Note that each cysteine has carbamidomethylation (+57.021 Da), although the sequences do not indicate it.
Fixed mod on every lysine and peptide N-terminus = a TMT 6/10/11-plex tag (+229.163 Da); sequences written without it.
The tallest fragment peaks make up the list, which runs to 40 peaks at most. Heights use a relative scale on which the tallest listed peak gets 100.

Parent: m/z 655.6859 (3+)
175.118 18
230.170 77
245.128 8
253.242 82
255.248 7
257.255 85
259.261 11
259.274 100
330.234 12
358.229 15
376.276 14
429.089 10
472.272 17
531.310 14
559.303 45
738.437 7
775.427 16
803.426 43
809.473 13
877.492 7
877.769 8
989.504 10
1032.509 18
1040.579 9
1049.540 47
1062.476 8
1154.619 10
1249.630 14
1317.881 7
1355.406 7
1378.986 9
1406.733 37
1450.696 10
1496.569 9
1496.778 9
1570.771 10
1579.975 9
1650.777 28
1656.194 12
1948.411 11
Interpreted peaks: 175.12 [y1] | 230.17 [cleaved tag] | 330.23 [a1] | 358.23 [b1] | 472.27 [b2] | 531.31 [a3] | 559.30 [b3] | 775.43 [a5] | 803.43 [b5] | 877.49 [y5] | 1032.51 [y7-NH3] | 1049.54 [y7] | 1406.73 [y10]
Ranking:
#1 QNSPFIGDDETKR (99%)
Monoisotopic mass: 1964.0369 Da; Error: -0.5 ppm; Intensity explained: 41%; Cleavages seen: 7 of 12; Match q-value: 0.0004; Measured neutral mass: 1964.036 Da; Order taken from the database: P4-F5, G7-D8, D9-K12

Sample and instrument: The sample comes from Mytilus galloprovincialis. Sample details: run type: fraction series; material: gills; mixed conditions: control, solvent control (acetone) and TDCPP 10 µg/L at 7 and 28 days; extract: high pH reversed-phase peptide fraction; fraction: fraction 3. The digest was prepared with trypsin. Instrument = LTQ Orbitrap Elite.